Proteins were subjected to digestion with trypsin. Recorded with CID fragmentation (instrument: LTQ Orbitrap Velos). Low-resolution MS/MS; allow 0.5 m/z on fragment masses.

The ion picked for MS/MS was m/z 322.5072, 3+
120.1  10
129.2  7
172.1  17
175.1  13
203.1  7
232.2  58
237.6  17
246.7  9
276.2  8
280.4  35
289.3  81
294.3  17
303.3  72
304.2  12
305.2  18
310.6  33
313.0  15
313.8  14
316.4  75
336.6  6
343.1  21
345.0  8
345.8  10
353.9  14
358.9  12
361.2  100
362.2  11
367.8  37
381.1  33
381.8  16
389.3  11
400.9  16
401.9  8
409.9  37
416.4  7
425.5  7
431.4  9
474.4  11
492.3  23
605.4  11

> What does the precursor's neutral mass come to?
The calculation (m/z − 1.00728) × 3 returns 964.500 Da.

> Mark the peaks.
y3 = 361.2; b5++ = 303.3; y2 = 232.2; b6++ = 367.8; y7++ = 409.9; b4 = 492.3; y4++ or b4-H2O++ = 237.6; y7-H2O++ = 400.9; y1 = 175.1; b6-H2O++ = 358.9; y4 = 474.4; b5 = 605.4; y3 iso1 = 362.2; imm. F = 120.1; y6++ = 345.8; b4++ = 246.7; b2 = 276.2

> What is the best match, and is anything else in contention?
- FKSELEGR (0.99)

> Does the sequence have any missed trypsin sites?
Cleavage was missed after K2, for a total of 1.

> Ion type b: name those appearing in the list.
b2, b4, b5 and b6.